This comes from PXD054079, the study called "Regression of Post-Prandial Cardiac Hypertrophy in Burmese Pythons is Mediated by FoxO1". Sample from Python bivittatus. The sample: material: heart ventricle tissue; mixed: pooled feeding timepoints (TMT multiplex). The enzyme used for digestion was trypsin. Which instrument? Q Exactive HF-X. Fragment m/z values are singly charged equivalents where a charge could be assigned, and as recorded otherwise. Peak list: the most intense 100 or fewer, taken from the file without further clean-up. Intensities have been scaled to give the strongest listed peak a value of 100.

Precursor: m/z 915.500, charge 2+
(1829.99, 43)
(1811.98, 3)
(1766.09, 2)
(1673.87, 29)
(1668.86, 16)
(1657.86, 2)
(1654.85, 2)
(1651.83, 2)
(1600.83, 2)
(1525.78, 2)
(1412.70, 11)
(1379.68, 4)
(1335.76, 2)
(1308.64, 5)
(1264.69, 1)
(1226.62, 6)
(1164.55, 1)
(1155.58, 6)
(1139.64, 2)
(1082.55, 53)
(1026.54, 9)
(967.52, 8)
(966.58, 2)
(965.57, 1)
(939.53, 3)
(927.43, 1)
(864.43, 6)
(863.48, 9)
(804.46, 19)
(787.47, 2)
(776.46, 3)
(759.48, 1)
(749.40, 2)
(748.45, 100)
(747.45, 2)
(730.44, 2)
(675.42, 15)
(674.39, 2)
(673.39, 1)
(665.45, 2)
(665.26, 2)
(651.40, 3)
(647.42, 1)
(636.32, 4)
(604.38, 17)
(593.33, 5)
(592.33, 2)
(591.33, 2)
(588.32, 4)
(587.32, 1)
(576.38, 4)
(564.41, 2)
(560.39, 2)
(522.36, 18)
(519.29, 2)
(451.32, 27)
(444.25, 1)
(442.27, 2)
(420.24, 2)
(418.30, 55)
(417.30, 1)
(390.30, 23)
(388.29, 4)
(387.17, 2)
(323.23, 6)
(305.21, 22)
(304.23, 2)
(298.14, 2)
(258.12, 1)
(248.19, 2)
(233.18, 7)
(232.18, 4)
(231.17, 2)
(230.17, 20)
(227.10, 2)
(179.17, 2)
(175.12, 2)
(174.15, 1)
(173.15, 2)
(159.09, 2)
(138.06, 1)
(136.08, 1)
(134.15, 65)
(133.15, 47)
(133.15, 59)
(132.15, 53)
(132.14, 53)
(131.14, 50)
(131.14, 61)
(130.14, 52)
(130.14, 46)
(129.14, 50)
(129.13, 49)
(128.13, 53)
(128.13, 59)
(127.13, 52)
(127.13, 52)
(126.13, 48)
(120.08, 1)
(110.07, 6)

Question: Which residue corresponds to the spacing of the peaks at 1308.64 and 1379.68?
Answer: The gap comes to 71.04. The residue that fits is alanine (A), residue mass 71.04.

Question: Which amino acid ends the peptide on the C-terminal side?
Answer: Lysine, i.e. K.

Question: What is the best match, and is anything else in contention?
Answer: [TMTpro]-IWAEYDPEAK[TMTpro]
Match confidence: 99%

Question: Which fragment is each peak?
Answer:
126.13  tag reporter
127.13  tag reporter
127.13  tag reporter
128.13  tag reporter
128.13  tag reporter
129.13  tag reporter
129.14  tag reporter
130.14  tag reporter
130.14  tag reporter
131.14  tag reporter
131.14  tag reporter
132.14  tag reporter
132.15  tag reporter
133.15  tag reporter
133.15  tag reporter
134.15  tag reporter
136.08  Y immonium
159.09  W immonium
227.10  int PE
258.12  int WA
298.14  int PEA
305.21  cleaved tag
387.17  int WAE
390.30  a1
418.30  b1
451.32  y1
522.36  y2
576.38  a2
604.38  b2
647.42  a3
651.40  y3
675.42  b3
730.44  y4-H2O
748.45  y4
776.46  a4
804.46  b4
863.48  y5
939.53  a5
967.52  b5
1026.54  y6
1082.55  b6
1155.58  y7
1226.62  y8
1308.64  b8
1379.68  b9
1412.70  y9
1829.99  parent